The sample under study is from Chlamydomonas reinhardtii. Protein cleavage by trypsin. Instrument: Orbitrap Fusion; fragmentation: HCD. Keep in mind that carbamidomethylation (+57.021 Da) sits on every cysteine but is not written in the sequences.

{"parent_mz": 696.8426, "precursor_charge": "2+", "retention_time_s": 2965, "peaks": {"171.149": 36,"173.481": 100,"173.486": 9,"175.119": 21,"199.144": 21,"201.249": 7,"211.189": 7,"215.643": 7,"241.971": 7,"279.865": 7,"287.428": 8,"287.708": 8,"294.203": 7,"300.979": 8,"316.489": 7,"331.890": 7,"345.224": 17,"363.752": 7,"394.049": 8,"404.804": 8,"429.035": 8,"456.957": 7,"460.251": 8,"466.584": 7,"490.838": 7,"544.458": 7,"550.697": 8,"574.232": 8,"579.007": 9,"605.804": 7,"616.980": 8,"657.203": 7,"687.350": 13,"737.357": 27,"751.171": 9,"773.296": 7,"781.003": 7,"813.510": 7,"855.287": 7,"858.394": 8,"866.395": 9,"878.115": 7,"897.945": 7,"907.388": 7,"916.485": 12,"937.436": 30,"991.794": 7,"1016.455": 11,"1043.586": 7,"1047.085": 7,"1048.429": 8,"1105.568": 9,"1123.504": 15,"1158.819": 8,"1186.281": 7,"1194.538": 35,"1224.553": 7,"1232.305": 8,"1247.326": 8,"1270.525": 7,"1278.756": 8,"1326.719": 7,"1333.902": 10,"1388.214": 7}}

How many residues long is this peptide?
14 amino acid residues.

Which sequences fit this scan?
VVAGEAEGGYDGIR
Est. probability: 99%

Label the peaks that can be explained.
171.149 = a2; 1194.538 = y12; 937.436 = y9; 737.357 = y7; 199.144 = b2; 175.119 = y1; 345.224 = y3; 1123.504 = y11; 866.395 = y8; 460.251 = y4

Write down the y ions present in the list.
y1, y3, y4, y7, y8, y9, y11 and y12.